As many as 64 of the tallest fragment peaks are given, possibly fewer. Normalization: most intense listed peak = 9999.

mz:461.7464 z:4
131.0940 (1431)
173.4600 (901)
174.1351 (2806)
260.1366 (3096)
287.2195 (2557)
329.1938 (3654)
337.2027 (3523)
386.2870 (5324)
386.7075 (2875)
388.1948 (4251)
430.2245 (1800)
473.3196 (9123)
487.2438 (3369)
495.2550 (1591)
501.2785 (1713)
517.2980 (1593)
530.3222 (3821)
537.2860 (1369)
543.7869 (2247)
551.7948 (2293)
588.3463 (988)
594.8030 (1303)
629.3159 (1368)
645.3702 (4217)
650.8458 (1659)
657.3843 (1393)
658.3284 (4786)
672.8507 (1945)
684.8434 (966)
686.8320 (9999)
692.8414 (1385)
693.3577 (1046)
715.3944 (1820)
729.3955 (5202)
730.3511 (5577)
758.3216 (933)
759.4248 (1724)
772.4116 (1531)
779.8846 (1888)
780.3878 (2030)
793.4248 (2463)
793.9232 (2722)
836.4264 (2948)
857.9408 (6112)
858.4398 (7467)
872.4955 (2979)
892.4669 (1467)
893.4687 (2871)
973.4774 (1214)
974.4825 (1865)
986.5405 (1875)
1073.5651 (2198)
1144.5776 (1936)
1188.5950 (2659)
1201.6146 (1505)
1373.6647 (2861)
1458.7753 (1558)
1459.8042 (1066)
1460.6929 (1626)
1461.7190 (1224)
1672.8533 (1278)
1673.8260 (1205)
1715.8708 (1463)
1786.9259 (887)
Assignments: 686.83 [z12(2+)]; 473.32 [c4]; 858.44 [c15(2+) M+1]; 857.94 [c15(2+)]; 730.35 [z13(2+)]; 386.29 [c3]; 729.40 [c13(2+)]; 388.19 [z3]; 645.37 [c6]; 329.19 [z5(2+)]; 487.24 [z8(2+)]; 260.14 [z2]; 872.50 [c8]; 836.43 [z15(2+)]; 386.71 [z6(2+)]; 1373.66 [z12+1]; 174.14 [c1]; 793.92 [c14(2+) M+1]; 1188.60 [c11]; 287.22 [c2]; 793.42 [c14(2+)]; 543.79 [z9(2+)]; 1073.57 [c10]; 780.39 [z14(2+) M+1]; 672.85 [c12(2+)]; 779.88 [z14(2+)]; 986.54 [c9]; 430.22 [z7(2+)]; 501.28 [z4]; 1460.69 [z13+1]; 517.30 [y4]; 772.41 [z6]; 1201.61 [z10+1]; 131.09 [z1]; 657.38 [z5]; 537.29 [c10(2+)]; 629.32 [z11(2+)]; 594.80 [c11(2+)]; 1672.85 [z15+1]; 973.48 [z8]; 588.35 [c5]
First choice: RLVSDGNINSDRIQEK
Match confidence: 99%
PTMs: none | Molecular formula: C75H130N26O28 | Mass error: +0.9 ppm | Cleavages seen: 15 of 15 | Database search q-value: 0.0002 | Protein's organism: Mus musculus | Neutral mass: 1842.956 Da | Stretches of unproven order: none

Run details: Sample source (organism): Mus musculus. Sample conditions: run type: fraction series; strain: C57BL/6; material: hippocampus; extract: synaptosome fraction; treatment: DSSO cross-linking; fraction: SCX fraction 19. Protease used: trypsin. Instrument: LTQ Orbitrap Elite (fragmentation by ETD).